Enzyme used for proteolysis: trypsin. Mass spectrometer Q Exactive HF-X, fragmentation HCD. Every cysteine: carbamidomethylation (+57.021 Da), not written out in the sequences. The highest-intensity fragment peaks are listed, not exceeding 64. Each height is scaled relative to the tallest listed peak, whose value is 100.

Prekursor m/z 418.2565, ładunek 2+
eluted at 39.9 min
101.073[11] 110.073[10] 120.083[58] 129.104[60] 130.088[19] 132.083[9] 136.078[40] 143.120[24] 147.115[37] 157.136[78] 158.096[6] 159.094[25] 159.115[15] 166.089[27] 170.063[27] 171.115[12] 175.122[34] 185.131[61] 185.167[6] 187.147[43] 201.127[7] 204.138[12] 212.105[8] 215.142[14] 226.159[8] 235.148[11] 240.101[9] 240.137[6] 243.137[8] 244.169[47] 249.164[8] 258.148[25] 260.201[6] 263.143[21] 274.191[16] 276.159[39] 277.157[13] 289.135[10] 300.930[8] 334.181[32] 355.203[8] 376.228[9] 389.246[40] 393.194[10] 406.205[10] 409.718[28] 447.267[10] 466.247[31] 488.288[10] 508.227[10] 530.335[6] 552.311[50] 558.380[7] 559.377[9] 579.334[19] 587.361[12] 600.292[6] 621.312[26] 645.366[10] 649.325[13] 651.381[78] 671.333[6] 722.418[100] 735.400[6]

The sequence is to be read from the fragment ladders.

The uncharged mass of the precursor at m/z 418.2565 (2+) is 834.498 Da.

From the C-terminus, the y series, with water plus one proton (19.018) as its origin:
y1 147.115: +128.097 = K
y2 276.159: +129.044 = E
y3 389.246: +113.087 = L/I
y4 552.311: +163.065 = Y
y5 651.381: +99.070 = V
y6 722.418: +71.037 = A
Gap from the last y ion to MH+: 113.09 = L/I

Stepping through the b ions from the N-terminus, beginning from a proton (1.007):
b2 185.131: +184.124 = a gap that fits A + L/I (order open)
b4 447.267: +262.136 = a gap that fits V + Y (order open)
Delta (MH+ - H2O - last b): 370.23 = a stretch that the mass alone does not identify

The assignment is IAVYLEK, and calculation gives its mass as 834.485 Da. The steps do not tell L from I, so the letters chosen there are not shown by the ladders.

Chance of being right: 0.99
Ions assigned: y_1-H2O 129.104, y_1-NH3 130.088, imm. Y 136.078, internal-AV-CO 143.120, y_1 147.115, a_2 157.136, internal-AV 171.115, b_2 185.131, internal-LE-CO 215.142, internal-VY-CO 235.148, internal-LE 243.137, internal-YL-CO 249.164, y_2-H2O 258.148, internal-VY 263.143, y_2 276.159, internal-YL 277.157, internal-AVY 334.181, internal-VYL 376.228, y_3 389.246, internal-YLE 406.205, b_4 447.267, y_4 552.311, y_5 651.381, y_6 722.418